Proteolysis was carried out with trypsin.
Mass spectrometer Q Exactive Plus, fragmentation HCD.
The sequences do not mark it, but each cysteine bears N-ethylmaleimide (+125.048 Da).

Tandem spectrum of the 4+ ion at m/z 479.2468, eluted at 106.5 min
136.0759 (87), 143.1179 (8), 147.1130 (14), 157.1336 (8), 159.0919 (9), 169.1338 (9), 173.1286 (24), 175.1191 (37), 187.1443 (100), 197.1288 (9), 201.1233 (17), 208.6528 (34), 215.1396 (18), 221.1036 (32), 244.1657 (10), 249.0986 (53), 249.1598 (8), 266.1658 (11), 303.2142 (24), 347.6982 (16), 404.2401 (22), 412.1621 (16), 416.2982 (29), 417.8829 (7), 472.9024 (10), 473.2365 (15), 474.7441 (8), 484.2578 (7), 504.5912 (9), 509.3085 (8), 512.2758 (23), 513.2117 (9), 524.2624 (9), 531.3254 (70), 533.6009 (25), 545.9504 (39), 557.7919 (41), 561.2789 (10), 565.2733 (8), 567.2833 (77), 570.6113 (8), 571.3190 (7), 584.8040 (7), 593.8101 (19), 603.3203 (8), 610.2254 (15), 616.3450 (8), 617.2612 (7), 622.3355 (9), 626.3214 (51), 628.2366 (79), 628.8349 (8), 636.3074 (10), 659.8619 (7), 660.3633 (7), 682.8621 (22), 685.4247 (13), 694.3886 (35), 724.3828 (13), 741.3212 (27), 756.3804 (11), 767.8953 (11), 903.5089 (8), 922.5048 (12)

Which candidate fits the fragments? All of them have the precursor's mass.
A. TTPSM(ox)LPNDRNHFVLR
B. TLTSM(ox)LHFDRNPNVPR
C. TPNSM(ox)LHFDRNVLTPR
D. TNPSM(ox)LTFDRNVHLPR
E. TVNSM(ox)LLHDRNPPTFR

TLTSM(ox)LHFDRNPNVPR, option B. How many b and y ions does each candidate match? 2 for A, 11 for B, 1 for C, 1 for D and 2 for E.

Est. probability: 99%
Ion assignments: 175.1191 = y1+, 187.1443 = a2+, 197.1288 = b2-H2O+, 215.1396 = b2+, 417.8829 = y10+++, 474.7441 = prec-H2O++++, 484.2578 = y8++, 504.5912 = y12+++, 533.6009 = y13+++, 557.7919 = y9++, 567.2833 = y14+++, 626.3214 = y10++, 682.8621 = y11++, 724.3828 = y12-CH4SO++, 756.3804 = y12++